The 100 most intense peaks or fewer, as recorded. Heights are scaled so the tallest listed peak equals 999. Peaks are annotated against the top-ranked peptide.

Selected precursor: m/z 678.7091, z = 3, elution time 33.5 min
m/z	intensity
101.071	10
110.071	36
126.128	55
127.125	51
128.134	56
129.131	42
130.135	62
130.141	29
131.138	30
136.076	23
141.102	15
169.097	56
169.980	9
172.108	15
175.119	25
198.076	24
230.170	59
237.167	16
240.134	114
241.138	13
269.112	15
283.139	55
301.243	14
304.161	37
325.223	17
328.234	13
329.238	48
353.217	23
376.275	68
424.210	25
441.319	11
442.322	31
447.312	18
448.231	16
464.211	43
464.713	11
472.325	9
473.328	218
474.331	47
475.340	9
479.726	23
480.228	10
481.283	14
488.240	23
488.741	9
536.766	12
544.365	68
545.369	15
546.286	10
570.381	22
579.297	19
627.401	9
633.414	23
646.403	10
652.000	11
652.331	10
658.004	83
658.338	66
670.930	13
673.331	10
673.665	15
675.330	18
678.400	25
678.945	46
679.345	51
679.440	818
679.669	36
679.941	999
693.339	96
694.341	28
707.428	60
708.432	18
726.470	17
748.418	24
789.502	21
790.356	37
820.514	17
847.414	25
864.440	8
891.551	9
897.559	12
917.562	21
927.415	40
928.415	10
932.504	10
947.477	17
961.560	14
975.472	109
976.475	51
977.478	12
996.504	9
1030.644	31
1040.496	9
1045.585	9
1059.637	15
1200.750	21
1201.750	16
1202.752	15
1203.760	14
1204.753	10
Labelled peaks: 376.275 y1 +K[TMT6plex], 473.328 y2 +P, 237.167 y2^2, 544.365 y3 +A, 707.428 y4 +Y, 820.514 y5 +L, 891.551 y6 +A, 1059.637 y8 +PA, 579.297 b3 +[TMT6plex]-YGE, 693.339 b4 +N, 847.414 b6 +PG, 975.472 b7 +Q, 675.330 b4-H2O, 947.477 a7, 240.134 internal-PAA, 283.139 internal-PGQ, 353.217 internal-PAAL, 101.071 imm. Q, 136.076 imm. Y, 230.170 intact tag, 126.128 tag reporter, 127.125 tag reporter, 128.134 tag reporter, 129.131 tag reporter, 130.135 tag reporter, 130.141 tag reporter, 131.138 tag reporter, 241.138 internal-PAA 13C, 474.331 y2 13C, 545.369 y3 13C, 694.341 b4 13C, 708.432 y4 13C, 976.475 b7 13C, 977.478 b7 13C2
Leading candidate: [TMT6plex]-YGENPGQPAALYAPK[TMT6plex]
Confidence: very strong
Runners-up: n/a
Modifications: a TMT 6/10/11-plex tag on the N-terminus and a TMT 6/10/11-plex tag on K15
Molecular formula: C88[13C]8H146N20[15N]2O26
Calculated monoisotopic mass: 2033.0988 Da
Precursor mass error: +3.3 ppm
Explained intensity: 33%
Cleavages seen: 10 of 14
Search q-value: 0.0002
Species: Oceanidesulfovibrio marinus
Order not fixed by the main ion series: Y1-E3, P5-G6, P8-A9
Apparently also in the isolation window: [TMT6plex]-FLSGNM[Oxidation]TLHDELEER (3+, m/z 679.34): 175.119 y1, 304.161 y2, 546.286 y4, 748.418 b5, 790.356 y6, 927.415 y7, 996.504 b7, 1040.496 y8

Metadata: Sample origin: Oceanidesulfovibrio marinus. Conditions of this sample: run type: fraction series; strain: CS1; material: cells. Digestion was done with trypsin. The instrument was Q Exactive Plus, and the fragmentation method was HCD.